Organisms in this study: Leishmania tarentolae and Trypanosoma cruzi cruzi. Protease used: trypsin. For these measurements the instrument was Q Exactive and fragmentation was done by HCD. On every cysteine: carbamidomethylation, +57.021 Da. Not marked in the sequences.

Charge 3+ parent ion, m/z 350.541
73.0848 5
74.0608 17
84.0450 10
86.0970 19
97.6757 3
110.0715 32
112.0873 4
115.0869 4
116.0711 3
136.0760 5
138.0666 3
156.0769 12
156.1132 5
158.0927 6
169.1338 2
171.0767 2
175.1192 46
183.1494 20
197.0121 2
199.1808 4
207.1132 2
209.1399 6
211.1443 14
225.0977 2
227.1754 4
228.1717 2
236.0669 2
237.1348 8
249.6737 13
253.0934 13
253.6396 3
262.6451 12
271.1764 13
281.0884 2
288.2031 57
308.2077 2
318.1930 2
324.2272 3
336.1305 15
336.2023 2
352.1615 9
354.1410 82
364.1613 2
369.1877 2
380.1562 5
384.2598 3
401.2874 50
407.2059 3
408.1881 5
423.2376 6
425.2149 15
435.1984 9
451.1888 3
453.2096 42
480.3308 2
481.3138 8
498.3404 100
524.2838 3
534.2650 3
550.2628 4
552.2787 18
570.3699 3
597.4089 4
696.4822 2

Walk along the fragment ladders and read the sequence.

A precursor at m/z 350.541 with charge 3+ means a neutral mass of 1048.601 Da.

y ladder, read from the C-terminal end, beginning with water plus a proton (19.018):
y1 175.1192: +156.1014 = R
y2 288.2031: +113.0839 = L/I
y3 401.2874: +113.0843 = L/I
y4 498.3404: +97.0530 = P
y5 597.4089: +99.0685 = V
y6 696.4822: +99.0733 = V
Remaining mass between the last y ion and MH+: 353.13 = an unresolved gap

b ions: N-terminus first, starting mass one proton (1.007):
b? 354.1410: +353.1337 = an unresolved gap
b? 453.2096: +99.0686 = V
b? 552.2787: +99.0691 = V

Reading, N- to C-terminus: (353.1337 Da)VVPLLR (unresolved stretches are given as masses). L stands for leucine or isoleucine, which have the same mass.

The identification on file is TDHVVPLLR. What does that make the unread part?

353.1337 Da is TDH, whose residues add up to 353.134.
Total: 1048.603 Da calculated, 1048.601 Da from the precursor.

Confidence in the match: 99%
Peaks accounted for:
m/z 175.1192: y1
m/z 288.2031: y2
m/z 401.2874: y3
m/z 498.3404: y4
m/z 249.6737: y4 2+
m/z 597.4089: y5
m/z 696.4822: y6
m/z 354.1410: b3
m/z 453.2096: b4
m/z 552.2787: b5
m/z 158.0927: y1-NH3
m/z 271.1764: y2-NH3
m/z 384.2598: y3-NH3
m/z 480.3308: y4-H2O
m/z 481.3138: y4-NH3
m/z 336.1305: b3-H2O
m/z 435.1984: b4-H2O
m/z 534.2650: b5-H2O
m/z 74.0608: a1
m/z 425.2149: a4
m/z 524.2838: a5
m/z 183.1494: int PL-CO
m/z 199.1808: int LL-CO
m/z 209.1399: int HV-CO
m/z 211.1443: int PL
m/z 225.0977: int DH-CO
m/z 227.1754: int LL
m/z 237.1348: int HV
m/z 253.0934: int DH
m/z 324.2272: int PLL
m/z 336.2023: int HVV
m/z 352.1615: int DHV
m/z 86.0970: L/I immonium
m/z 110.0715: H immonium
m/z 112.0873: R-NH3 immonium